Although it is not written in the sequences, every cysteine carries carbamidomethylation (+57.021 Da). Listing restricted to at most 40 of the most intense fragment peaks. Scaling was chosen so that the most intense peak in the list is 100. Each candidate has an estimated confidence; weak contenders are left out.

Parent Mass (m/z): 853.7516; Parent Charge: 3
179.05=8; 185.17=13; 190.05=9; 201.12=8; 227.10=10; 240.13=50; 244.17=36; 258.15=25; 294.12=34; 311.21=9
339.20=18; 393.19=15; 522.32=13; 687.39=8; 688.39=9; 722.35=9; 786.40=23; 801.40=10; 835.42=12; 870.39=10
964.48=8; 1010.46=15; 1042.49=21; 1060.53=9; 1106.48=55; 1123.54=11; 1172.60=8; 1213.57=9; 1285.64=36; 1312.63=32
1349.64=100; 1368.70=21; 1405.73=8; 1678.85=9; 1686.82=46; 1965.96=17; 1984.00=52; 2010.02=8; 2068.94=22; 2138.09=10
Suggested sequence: LVEDLEEENKLAFQDPESAASPK (confidence 0.40)
Observed mass: 2558.233 Da
Fragment ions: a2 (185.17) | y2 (244.17) | y8 (786.40) | b18-18 (2068.94)

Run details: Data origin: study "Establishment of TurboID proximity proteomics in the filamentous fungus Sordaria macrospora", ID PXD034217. Species sampled: Sordaria macrospora. The sample: material: mycelium; medium: Sordaria Westergaard's medium with 50 nM biotin and 40 mg/L arginine; time: 4 days growth; treatment: biotin boost 10 µM, 30 min; extract: biotin affinity purification (Strep-Tactin). Proteins were subjected to digestion with trypsin. Instrument | Q Exactive HF. These are deconvoluted peaks, so an ion of higher charge, the precursor included, can appear at its 1+ m/z.